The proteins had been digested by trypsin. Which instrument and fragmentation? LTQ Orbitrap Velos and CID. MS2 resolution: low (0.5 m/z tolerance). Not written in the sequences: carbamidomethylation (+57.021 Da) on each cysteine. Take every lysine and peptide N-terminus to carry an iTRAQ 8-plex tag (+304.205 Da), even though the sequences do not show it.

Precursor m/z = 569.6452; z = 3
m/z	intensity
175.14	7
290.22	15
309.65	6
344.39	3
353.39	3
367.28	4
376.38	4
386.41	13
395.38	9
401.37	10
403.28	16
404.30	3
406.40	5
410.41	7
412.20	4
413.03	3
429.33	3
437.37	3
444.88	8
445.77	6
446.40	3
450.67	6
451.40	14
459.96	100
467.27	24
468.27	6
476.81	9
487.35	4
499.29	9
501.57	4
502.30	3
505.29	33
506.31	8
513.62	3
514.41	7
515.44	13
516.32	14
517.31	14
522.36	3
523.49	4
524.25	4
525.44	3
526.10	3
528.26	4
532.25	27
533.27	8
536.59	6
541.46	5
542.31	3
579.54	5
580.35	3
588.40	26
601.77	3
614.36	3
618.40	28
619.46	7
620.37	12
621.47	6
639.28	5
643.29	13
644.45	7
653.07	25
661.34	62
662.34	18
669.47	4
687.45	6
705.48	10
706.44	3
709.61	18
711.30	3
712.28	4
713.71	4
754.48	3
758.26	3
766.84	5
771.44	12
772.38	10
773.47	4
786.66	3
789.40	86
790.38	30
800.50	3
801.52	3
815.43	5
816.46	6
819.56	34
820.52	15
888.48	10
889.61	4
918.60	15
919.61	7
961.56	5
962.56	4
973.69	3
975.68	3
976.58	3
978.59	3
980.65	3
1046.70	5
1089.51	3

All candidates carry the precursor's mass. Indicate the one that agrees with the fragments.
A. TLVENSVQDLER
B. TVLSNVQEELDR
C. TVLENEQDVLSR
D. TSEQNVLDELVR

B, TVLSNVQEELDR. Matched b and y ions by option: 5 for A, 19 for B, 6 for C and 3 for D.

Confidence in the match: near certain, 99%
Peaks accounted for:
459.96: b6(2+)
789.40: y6
661.34: y5
819.56: b5
505.29: b2
790.38: y6+i
618.40: b3
532.25: y4
588.40: b8(2+)
653.07: b9(2+)
662.34: y5+i
709.61: b10(2+)
403.28: y3
820.52: b5+i
918.60: b6
290.22: y2
643.29: y5-18
386.41: y6-18(2+)
888.48: y7
705.48: b4
395.38: y6(2+)
506.31: b2+i
444.88: y7(2+)
533.27: y4+i
175.14: y1
644.45: y5-18+i
919.61: b6+i
619.46: b3+i
687.45: b4-18
406.40: b1
1046.70: b7
487.35: b2-18
889.61: y7+i
706.44: b4+i
1089.51: y9
404.30: y3+i